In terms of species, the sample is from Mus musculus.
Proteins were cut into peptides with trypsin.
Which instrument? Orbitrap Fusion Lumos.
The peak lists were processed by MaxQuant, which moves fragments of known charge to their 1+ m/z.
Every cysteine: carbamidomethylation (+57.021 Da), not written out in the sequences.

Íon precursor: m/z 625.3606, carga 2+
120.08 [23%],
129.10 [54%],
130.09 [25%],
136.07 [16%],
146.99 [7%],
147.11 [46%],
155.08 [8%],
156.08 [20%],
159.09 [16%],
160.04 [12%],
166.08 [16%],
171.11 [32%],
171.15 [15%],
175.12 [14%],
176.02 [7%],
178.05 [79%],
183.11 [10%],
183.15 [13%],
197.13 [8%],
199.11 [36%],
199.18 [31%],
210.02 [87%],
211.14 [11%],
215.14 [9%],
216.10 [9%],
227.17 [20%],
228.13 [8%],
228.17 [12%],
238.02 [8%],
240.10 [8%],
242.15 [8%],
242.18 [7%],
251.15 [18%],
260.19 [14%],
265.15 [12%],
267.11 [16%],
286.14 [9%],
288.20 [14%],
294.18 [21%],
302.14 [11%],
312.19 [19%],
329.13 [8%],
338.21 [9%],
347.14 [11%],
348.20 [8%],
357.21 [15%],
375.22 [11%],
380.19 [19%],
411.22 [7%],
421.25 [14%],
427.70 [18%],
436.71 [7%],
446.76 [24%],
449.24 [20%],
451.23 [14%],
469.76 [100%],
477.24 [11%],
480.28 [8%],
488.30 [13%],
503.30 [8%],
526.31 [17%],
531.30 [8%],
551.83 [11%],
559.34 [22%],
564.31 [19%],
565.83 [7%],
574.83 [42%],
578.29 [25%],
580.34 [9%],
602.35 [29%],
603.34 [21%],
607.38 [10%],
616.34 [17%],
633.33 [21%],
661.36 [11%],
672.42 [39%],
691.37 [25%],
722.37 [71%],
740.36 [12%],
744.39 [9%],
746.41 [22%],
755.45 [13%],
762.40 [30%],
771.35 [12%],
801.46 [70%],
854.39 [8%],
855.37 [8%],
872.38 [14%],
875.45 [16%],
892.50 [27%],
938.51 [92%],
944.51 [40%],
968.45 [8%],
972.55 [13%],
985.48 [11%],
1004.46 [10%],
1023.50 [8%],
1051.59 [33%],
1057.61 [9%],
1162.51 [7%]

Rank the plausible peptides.
TPLHEIALS(fo)IK, 90%

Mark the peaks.
469.76 y8++ | 938.51 y8 | 801.46 y7 | 129.10 y1-H2O | 147.11 y1 | 574.83 y10++ | 672.42 y6 | 199.11 b2 | 1051.59 y9 | 171.11 a2 | 762.40 b7 | 578.29 b5 | 130.09 y1-NH3 | 691.37 b6 | 559.34 y5 | 294.18 b3-H2O | 449.24 b4 | 380.19 internal LHE | 312.19 b3 | 526.31 y9++ | 616.34 precursor-H2O++ | 357.21 y3-H2O | 260.19 y2 | 451.23 internal HEIA | 421.25 a4 | 488.30 y4 | 477.24 internal PLHE | 375.22 y3 | 661.36 internal PLHEIA | 744.39 b7-H2O | 348.20 internal PLH | 565.83 y10-H2O++ | 242.18 y2-H2O

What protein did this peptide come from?
ATP-dependent RNA helicase A (Dhx9, O70133), residues 798 to 808.

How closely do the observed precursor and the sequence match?
Calculation gives m/z 625.3612, hence an error of -0.9 ppm.

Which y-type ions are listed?
y1, y2, y3, y4, y5, y6, y7, y8, y9 and y10.

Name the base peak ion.
m/z 469.76 is y8++: the last 8 residues (HEIALSIK), charge 2+.